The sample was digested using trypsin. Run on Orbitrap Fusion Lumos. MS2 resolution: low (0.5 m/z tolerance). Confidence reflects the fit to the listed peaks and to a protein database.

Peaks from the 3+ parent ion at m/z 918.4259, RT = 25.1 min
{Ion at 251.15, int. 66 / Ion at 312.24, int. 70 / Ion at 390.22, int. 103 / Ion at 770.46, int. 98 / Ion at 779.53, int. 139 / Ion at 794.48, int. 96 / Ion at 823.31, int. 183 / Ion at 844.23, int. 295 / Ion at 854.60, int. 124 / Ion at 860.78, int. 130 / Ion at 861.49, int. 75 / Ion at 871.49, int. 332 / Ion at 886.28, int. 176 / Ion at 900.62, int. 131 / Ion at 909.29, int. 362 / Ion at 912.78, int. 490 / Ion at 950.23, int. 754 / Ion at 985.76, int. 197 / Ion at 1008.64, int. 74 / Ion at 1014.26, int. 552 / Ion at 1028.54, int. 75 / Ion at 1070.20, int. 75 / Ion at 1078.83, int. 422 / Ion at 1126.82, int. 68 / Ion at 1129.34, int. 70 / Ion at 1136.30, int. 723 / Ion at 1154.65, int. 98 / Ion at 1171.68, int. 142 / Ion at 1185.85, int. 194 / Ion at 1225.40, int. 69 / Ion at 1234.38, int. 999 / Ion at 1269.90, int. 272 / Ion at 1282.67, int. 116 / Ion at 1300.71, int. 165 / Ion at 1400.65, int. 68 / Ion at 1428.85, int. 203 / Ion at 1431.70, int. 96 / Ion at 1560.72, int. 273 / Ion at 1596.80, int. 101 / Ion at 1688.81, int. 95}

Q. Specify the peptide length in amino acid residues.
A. Peptide length = 27 residues.

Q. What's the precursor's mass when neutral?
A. 2752.256 Da. Working: subtract the proton mass 1.00728 from the m/z, then multiply by 3.

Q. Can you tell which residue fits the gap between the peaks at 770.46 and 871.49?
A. The two peaks differ by 101.03; this matches threonine (T), residue mass 101.05.

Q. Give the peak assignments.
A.
| m/z | ion |
|---|---|
| 390.22 | y3 |
| 770.46 | y7 |
| 871.49 | y8 |
| 779.53 | y15 2+ |
| 844.23 | y16 2+ |
| 950.23 | y18 2+ |
| 985.76 | y19 2+ |
| 1014.26 | y20 2+ |
| 1078.83 | y21 2+ |
| 1136.30 | y22 2+ |
| 1185.85 | y23 2+ |
| 1234.38 | y24 2+ |
| 823.31 | y24 3+ |
| 1269.90 | y25 2+ |
| 1126.82 | y22-H2O 2+ |
| 912.78 | precursor-H2O 3+ |

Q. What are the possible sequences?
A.
1. QSAPVDEGAPDESAGRVTDTPAPDSQR: 99%

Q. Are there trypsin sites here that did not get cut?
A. Cleavage was missed after R16, for a total of 1.